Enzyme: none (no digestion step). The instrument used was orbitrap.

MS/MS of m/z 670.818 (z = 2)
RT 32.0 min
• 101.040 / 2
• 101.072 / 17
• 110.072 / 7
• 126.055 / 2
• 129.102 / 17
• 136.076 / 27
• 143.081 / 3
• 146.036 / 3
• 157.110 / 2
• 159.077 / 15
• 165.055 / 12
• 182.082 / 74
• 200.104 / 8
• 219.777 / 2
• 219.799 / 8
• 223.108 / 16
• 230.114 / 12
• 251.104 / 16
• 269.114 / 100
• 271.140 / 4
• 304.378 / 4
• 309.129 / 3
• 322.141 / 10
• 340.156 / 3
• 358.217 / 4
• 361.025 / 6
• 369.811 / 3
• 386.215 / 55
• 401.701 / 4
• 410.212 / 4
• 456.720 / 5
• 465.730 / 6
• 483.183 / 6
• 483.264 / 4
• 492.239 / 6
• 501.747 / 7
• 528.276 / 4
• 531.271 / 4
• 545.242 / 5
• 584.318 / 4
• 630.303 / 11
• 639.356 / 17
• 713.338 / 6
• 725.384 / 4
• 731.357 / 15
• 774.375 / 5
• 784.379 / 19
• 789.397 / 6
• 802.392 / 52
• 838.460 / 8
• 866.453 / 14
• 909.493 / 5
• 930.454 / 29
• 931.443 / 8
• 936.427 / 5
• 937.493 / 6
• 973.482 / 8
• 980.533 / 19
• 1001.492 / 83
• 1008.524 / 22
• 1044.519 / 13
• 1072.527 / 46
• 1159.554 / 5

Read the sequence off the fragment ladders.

In neutral form, the 2+ precursor at m/z 670.818 has a mass of 1339.621 Da.

The y series is read from the C-terminus and starts from water plus a proton (19.018):
y1 182.082: +163.064 = Y
y2 269.114: +87.032 = S
y3 340.156: +71.042 = A
Step from the final y ion to the whole peptide (MH+): 1000.47 = a gap (residues unknown)

b ions read from the N-terminal end; the starting point is a proton (1.007):
b? 386.215: +385.208 = a gap (residues unknown)
b? 483.264: +97.049 = P
b? 630.303: +147.039 = M(+15.99)
b? 731.357: +101.054 = T
b? 802.392: +71.035 = A
b? 930.454: +128.062 = Q
b? 1001.492: +71.038 = A
b? 1072.527: +71.035 = A
b? 1159.554: +87.027 = S
What is left from the last b ion to MH+ less water: 163.06 = Y

Sequence with mass gaps: <385.208>PM[Oxidation]TAQAASY.

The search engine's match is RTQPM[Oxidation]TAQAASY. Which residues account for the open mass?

Gap 385.208 -> RTQ (385.207)
Peptide mass: 1339.619 Da (calculated).

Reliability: 99%
Annotated peaks: 269.114 is y2+; 1001.492 is b9+; 182.082 is y1+; 386.215 is b3+; 802.392 is b7+; 1072.527 is b10+; 930.454 is b8+; 136.076 is Y immonium; 1008.524 is b10-CH4SO+; 784.379 is b7-H2O+; 101.072 is Q immonium; 251.104 is y2-H2O+; 159.077 is internal-AS; 731.357 is b6+; 866.453 is b8-CH4SO+; 230.114 is internal-TQ; 630.303 is b5+; 322.141 is y3-H2O+; 200.104 is internal-AQ; 937.493 is b9-CH4SO+; 465.730 is b8++; 492.239 is b9-H2O++; 713.338 is b6-H2O+; 1159.554 is b11+; 456.720 is b8-H2O++; 545.242 is internal-PM[Oxidation]TAQ; 358.217 is a3+; 401.701 is b7++; 271.140 is internal-AQA; 483.264 is b4+; 340.156 is y3+; 143.081 is internal-AA